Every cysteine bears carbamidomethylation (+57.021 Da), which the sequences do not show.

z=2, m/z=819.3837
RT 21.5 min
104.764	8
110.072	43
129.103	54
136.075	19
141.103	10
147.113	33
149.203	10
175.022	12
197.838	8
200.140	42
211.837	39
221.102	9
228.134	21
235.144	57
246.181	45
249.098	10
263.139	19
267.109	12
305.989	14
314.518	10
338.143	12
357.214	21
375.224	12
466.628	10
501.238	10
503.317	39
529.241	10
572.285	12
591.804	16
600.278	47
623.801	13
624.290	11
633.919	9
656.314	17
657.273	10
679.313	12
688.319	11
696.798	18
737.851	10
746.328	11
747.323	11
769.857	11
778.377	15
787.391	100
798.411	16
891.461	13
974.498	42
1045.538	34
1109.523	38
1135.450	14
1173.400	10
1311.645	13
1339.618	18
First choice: VYEHAM(ox)LCDKEVK (confidence 0.99)
Chemical formula: C70H112N18O23S2; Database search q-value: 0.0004; Protein: Cellobiose-phosphate degrading protein (CD630_30880, Q184S6); Residues: 221-233; Taxon: Clostridioides difficile; Observed mass: 1636.753 Da
Assigned peaks:
110.072 H immonium
129.103 y1-H2O
136.075 Y immonium
147.113 y1
235.144 a2
246.181 y2
249.098 internal-EH-H2O
263.139 b2
267.109 internal-EH
357.214 y3-H2O
375.224 y3
503.317 y4
529.241 b4
572.285 a5
591.804 y10-CH4SO++
600.278 b5
623.801 y10++
679.313 y11-H2O++
688.319 y11++
696.798 b11++
737.851 y12-CH4SO++
746.328 b12++
747.323 b6
769.857 y12++
778.377 y6
787.391 parent-CH4SO++
891.461 y7
974.498 y8-CH4SO
1045.538 y9-CH4SO
1109.523 y9
1135.450 b9
1311.645 y11-CH4SO

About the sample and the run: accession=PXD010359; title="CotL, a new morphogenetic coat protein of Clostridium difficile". Origin (species): Clostridioides difficile 630. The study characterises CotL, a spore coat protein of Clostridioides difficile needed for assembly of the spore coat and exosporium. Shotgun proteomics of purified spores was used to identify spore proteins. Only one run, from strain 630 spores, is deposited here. Spore protein pellets in 8 M urea/100 mM NH4HCO3, sonicated, reduced (TCEP), alkylated (iodoacetamide), digested with Lys-C then trypsin, C18 desalted; nLC-1000 coupled to Q Exactive HF, DDA. Conditions of this sample: strain: 630; material: spores; extract: total spore proteins, urea 8 M. Protease: trypsin. Spectra were recorded on Q Exactive HF using HCD fragmentation.